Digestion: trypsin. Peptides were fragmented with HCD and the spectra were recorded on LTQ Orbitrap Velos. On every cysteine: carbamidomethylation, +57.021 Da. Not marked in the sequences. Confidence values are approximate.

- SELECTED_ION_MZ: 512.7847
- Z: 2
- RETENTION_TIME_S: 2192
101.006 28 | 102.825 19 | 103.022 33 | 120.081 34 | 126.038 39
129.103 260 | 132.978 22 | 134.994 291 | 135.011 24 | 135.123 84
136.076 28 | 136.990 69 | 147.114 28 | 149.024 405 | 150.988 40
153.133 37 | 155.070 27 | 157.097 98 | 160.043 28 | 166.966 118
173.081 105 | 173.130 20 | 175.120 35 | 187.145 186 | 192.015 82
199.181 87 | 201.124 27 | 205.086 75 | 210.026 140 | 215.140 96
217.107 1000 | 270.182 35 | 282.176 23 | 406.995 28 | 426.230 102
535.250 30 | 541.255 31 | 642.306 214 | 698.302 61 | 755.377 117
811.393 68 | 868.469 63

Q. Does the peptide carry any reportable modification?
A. Yes. Modification entry: a heavy SILAC label on K10.

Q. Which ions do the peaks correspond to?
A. 153.133 [y1 +K(+6)], 282.176 [y2 +E], 426.230 [y4 +GS], 541.255 [y5 +D], 642.306 [y6 +T], 868.469 [y8 +LL], 157.097 [b2 +GV], 270.182 [b3 +L], 135.123 [y1-H2O], 129.103 [a2]

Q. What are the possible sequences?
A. GVLLTDGSEK(+6) (0.99)

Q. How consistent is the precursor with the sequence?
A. Theoretical m/z 512.7845; mass error +0.5 ppm.

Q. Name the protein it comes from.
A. SWI/SNF-related matrix-associated actin-dependent regulator of chromatin subfamily A member 4 (Smarca4, Q3TKT4), residues 1015 to 1024.